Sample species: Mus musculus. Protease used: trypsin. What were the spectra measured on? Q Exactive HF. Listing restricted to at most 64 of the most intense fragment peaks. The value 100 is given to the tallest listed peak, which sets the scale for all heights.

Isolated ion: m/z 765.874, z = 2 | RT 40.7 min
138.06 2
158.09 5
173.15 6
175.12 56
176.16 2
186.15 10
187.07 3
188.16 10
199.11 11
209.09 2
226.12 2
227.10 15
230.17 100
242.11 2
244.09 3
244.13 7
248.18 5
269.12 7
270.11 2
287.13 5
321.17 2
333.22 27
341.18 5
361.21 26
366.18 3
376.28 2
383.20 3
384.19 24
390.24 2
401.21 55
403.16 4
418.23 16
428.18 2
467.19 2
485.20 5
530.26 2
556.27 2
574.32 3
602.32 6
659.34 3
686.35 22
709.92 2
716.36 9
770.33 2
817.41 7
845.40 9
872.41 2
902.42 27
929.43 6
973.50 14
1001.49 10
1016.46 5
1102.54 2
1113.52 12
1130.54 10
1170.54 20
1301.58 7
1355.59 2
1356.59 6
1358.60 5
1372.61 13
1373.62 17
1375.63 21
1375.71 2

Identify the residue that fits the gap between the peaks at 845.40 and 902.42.
The spacing of 57.02 matches glycine (G), whose residue mass is 57.02.

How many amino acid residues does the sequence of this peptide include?
Peptide length = 13 residues.

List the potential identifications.
(+229.16)-MGPSGGEGVEPER (0.99)

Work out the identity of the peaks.
y1 175.12
y3 401.21
y4 530.26
y6 686.35
y8 872.41
y9 929.43
y10 1016.46
y11 1113.52
y12 1170.54
b1 361.21
b2 418.23
b4 602.32
b5 659.34
b6 716.36
b7 845.40
b8 902.42
b9 1001.49
b10 1130.54
y1-NH3 158.09
y2-NH3 287.13
y3-H2O 383.20
y3-NH3 384.19
a1 333.22
a2 390.24
a4 574.32
a7 817.41
a9 973.50
a10 1102.54
int GE 187.07
int EP-CO 199.11
int EP-H2O 209.09
int EP 227.10
int GPS 242.11
int GGE 244.09
int PSGGE 428.18
int PSGGEG 485.20
tag ion 230.17

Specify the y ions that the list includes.
y1, y3, y4, y6, y8, y9, y10, y11 and y12.

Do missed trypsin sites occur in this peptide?
No site was missed.

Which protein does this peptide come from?
LIM and SH3 domain protein 1 (Lasp1, Q61792), residues 131 to 143.

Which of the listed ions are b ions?
b1, b2, b4, b5, b6, b7, b8, b9 and b10.